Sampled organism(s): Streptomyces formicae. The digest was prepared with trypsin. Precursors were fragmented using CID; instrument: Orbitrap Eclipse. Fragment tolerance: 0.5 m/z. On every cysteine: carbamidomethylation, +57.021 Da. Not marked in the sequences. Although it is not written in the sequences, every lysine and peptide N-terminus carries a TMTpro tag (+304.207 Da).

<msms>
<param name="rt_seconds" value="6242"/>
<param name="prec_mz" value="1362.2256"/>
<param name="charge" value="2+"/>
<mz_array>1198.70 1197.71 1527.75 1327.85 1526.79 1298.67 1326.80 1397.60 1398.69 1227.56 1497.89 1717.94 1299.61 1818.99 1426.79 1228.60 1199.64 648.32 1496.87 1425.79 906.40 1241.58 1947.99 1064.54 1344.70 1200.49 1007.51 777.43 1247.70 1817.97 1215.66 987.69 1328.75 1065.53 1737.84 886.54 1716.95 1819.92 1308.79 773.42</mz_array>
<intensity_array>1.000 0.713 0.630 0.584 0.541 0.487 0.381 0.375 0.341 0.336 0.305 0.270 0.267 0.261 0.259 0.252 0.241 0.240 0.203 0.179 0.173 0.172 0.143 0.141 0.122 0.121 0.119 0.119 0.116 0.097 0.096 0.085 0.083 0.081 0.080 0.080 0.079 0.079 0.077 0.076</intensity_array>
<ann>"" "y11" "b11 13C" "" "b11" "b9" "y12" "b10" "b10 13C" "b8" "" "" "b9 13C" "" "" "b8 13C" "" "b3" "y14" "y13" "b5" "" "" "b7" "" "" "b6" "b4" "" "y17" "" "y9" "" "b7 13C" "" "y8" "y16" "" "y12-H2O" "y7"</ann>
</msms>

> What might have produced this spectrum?
#1 EVDEETGYAVEPLTLLGIDSLR (almost certain, 99%)